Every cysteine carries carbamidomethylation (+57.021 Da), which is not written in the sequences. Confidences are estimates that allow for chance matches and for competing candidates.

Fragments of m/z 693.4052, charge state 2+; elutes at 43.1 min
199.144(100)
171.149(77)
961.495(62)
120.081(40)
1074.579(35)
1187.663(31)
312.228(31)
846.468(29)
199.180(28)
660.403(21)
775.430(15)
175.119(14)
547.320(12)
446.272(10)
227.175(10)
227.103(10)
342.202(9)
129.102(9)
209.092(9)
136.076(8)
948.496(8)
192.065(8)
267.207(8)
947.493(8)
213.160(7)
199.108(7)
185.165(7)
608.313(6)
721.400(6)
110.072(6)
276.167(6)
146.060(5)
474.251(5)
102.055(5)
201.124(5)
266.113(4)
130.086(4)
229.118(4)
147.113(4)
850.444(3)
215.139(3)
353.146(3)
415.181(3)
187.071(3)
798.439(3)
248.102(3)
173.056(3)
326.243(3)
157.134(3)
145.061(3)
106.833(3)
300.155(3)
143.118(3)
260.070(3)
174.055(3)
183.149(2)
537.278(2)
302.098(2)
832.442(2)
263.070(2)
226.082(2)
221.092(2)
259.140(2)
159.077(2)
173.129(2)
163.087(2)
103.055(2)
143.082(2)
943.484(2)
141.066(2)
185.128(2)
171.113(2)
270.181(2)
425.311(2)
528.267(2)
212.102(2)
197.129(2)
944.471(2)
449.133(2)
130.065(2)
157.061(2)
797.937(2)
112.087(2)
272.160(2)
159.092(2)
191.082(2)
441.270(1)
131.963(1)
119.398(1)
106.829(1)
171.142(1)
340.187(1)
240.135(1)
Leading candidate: VVLLDADLTGLTR - very strong, 99%
Elemental formula: C61H108N16O20; Share of listed intensity explained: 70%; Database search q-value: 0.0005; Taxon: Coprothermobacter proteolyticus; Neutral mass: 1384.796 Da; Residues the ladder does not order: G10-L11
Assignments:
ion	m/z
imm. R-NH3	112.087
TG-H2O internal	141.066
GL-CO internal	143.118
TG internal	159.077
GL internal	171.113
a_2	171.149
y_1	175.119
VL-CO internal	185.165
DA internal	187.071
LT-H2O internal	197.129
b_2	199.144
LL-CO internal	199.180
LD-CO internal	201.124
VL internal	213.160
LT internal	215.139
LL internal	227.175
LD internal	229.118
y_2-NH3	259.140
LTG internal	272.160
y_2	276.167
LDA internal	300.155
DAD internal	302.098
b_3	312.228
VLL internal	326.243
LLD internal	342.202
LDAD internal	415.181
b_4	425.311
VLLD internal	441.270
y_4	446.272
y_5	547.320
y_6	660.403
y_7	775.430
y_8	846.468
y_9-H2O	943.484
y_9-NH3	944.471
y_9	961.495
y_10	1074.579
y_11	1187.663

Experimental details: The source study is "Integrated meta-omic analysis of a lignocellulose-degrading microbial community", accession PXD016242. The sample: organism: SEM1b microbial consortium (Ruminiclostridium thermocellum, Coprothermobacter proteolyticus, Methanothermobacter thermautotrophicus and others); material: cells from culture; medium: spruce cellulose medium; time: 13 h. The peptides result from digestion with trypsin. For these measurements the instrument was Q Exactive and fragmentation was done by HCD.